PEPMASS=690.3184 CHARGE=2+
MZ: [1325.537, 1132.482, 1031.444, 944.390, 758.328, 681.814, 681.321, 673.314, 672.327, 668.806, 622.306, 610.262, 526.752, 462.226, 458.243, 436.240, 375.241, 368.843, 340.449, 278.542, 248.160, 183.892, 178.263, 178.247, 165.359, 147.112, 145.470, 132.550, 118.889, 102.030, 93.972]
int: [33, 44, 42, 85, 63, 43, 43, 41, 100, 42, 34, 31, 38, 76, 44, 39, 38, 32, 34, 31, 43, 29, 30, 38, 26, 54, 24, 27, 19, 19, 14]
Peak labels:
- 147.112: y1 +K
- 248.160: y2 +T
- 436.240: y4 +ST
- 622.306: y6 +AD
- 758.328: b6
- 944.390: b8 +AD
- 1031.444: b9 +S
- 1132.482: b10 +T
- 681.321: precursor-H2O^2+
- 681.814: precursor-NH3^2+
First choice: LERDEDADSTTK, probability 85%
Modified residues: none
Elemental formula: C54H90N16O26
Calculated monoisotopic mass: 1378.6212 Da
Mass error: +0.7 ppm
Backbone bonds with an ion: 5 of 11
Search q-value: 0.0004
Termini: one end was not made by the enzyme
Order taken from the database: L1-D6, A7-D8

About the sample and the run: Yeast (Saccharomyces cerevisiae) strains expressing HA-tagged Tom40 or a Tom40-18 variant were compared with a pdr5-deletion strain carrying the empty p426-ADH vector, four replicates each. The design likely probes proteins associated with the mitochondrial outer membrane translocase Tom40. Sample details: organism: Saccharomyces cerevisiae. For digestion, trypsin was used. The peptide ions were fragmented by HCD.